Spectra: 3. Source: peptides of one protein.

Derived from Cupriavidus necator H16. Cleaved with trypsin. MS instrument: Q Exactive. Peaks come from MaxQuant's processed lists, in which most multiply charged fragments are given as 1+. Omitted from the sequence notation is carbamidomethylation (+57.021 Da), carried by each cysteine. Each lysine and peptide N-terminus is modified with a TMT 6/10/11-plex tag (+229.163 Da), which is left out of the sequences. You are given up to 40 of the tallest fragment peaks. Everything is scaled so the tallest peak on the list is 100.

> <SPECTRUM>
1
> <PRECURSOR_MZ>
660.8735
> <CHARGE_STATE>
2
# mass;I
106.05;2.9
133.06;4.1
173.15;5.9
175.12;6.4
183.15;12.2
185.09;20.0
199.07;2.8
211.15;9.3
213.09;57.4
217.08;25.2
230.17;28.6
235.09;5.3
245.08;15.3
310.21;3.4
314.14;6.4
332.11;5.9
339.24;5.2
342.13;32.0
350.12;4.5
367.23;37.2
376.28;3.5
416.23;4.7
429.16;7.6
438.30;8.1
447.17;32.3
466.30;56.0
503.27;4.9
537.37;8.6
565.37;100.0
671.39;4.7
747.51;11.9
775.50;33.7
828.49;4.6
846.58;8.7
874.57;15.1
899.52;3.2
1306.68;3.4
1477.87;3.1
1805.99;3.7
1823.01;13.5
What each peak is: 106.05 y1, 235.09 y2, 350.12 y3, 447.17 y4, 367.23 b1, 466.30 b2, 565.37 b3, 775.50 b5, 874.57 b6, 217.08 y2-H2O, 332.11 y3-H2O, 429.16 y4-H2O, 339.24 a1, 438.30 a2, 537.37 a3, 747.51 a5, 846.58 a6, 183.15 internal PI-CO, 185.09 internal PD-CO, 211.15 internal PI, 213.09 internal PD, 245.08 internal DE, 310.21 internal VPI, 342.13 internal PDE, 230.17 intact tag
Assignment: HVVPIVPDES
ID confidence: 99%
Close rivals: none close

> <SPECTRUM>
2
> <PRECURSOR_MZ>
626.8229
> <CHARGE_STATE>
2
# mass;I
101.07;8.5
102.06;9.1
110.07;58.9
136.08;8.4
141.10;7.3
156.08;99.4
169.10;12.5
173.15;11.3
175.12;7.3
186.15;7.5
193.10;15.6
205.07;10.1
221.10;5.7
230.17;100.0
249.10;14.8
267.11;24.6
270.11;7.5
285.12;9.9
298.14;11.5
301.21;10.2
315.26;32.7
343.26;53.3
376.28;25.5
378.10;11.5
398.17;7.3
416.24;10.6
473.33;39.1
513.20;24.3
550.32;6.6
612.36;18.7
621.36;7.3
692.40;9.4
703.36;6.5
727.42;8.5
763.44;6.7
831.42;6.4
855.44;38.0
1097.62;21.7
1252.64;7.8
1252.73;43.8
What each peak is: 156.08 y1, 285.12 y2, 343.26 b1, 612.36 b4, 855.44 b6, 267.11 y2-H2O, 398.17 y7-H2O 2+, 315.26 a1, 1252.64 precursor, 270.11 internal PGD, 513.20 internal PGDQD, 101.07 imm. Q, 102.06 imm. E, 110.07 imm. H, 230.17 intact tag
Assignment: IPGDQDIEH
ID confidence: 99%
Close rivals: none close

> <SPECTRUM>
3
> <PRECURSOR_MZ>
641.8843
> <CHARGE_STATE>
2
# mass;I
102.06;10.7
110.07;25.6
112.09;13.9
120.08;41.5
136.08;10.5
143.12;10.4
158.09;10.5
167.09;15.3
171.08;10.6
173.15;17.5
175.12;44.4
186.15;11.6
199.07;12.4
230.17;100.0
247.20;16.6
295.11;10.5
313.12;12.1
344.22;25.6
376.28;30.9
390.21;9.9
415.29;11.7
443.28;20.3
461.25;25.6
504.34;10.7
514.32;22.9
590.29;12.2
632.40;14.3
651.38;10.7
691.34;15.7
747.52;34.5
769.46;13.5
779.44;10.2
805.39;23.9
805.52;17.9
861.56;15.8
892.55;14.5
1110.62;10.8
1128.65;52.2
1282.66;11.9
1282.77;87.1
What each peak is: 376.28 y1, 504.34 y2, 632.40 y3, 769.46 y4, 344.22 b1, 443.28 b2, 514.32 b3, 651.38 b4, 779.44 b5, 415.29 a2, 1282.77 precursor, 110.07 imm. H, 230.17 intact tag
Assignment: NVAHQQK
ID confidence: 99%
Close rivals: none close

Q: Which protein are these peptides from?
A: Pyruvate dehydrogenase E1 component (pdhA, Q59097).

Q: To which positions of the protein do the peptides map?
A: IPGDQDIEH (79-87), NVAHQQK (410-416), HVVPIVPDES (521-530).

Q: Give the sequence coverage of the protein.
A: 26 of 895 residues covered (3%).